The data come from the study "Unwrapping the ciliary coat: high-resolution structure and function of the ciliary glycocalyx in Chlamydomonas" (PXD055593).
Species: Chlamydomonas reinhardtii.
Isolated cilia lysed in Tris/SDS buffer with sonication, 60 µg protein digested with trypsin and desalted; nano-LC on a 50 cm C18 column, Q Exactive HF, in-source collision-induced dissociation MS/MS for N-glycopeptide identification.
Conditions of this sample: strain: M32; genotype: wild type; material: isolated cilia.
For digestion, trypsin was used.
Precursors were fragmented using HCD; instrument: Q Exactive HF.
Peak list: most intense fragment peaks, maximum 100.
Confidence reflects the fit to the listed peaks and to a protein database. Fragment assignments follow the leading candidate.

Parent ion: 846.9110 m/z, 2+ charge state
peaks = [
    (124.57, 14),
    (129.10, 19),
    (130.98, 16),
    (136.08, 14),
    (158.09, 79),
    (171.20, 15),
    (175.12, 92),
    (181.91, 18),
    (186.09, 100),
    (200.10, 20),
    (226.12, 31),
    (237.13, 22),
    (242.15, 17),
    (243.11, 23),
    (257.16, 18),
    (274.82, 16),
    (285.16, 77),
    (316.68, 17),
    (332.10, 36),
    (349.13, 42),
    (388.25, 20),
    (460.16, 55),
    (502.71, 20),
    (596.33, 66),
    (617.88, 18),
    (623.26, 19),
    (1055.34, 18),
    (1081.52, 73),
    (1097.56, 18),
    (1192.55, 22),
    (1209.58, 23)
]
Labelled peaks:
- y1 +R, 175.12
- y5, 596.33
- y9, 1081.52
- y10 +Q, 1209.58
- b2 +NA, 186.09
- b3 +V, 285.16
- y10-NH3, 1192.55
- a2, 158.09
- a3, 257.16
- internal-AQ, 200.10
- internal-QP, 226.12
- internal-HV, 237.13
- internal-AVA, 242.15
- internal-PWSDH, 623.26
Candidate: NAVAQQPWSDHVGQR
Probability: 90%
Formula: C72H109N25O23 | Error: -3.2 ppm | Matched intensity: 63% | Bonds covered: 6 of 14 | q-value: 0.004 | Protein match: GH16 domain-containing protein (CHLRE_12g509200v5, A0A2K3D2P5) | Position in protein: 143-157 | Observed mass: 1691.807 Da | Stretches of unproven order: N1-A2, A4-Q5, P7-D10, H11-Q14